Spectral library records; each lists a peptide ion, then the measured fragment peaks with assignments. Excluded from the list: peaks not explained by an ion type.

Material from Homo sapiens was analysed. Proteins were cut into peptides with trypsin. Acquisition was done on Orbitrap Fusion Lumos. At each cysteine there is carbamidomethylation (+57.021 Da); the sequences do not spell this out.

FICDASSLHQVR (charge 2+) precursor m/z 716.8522
133.043[13] "imm C(cam)"
158.091[6] "y1-NH3"
175.119[29] "y1"
233.164[70] "a2"
261.159[12] "b2"
274.186[8] "y2"
276.064[13] "CD internal"
347.103[15] "CDA internal"
402.244[14] "y3"
539.302[23] "y4"
578.265[12] "y10-NH3 2+"
586.778[39] "y10 2+"
634.316[23] "y11-H2O 2+"
643.318[11] "y11 2+"
739.420[23] "y6"
826.451[34] "y7"
897.486[36] "y8"
1012.511[31] "y9"
1172.545[100] "y10"
Assignment confidence: 99%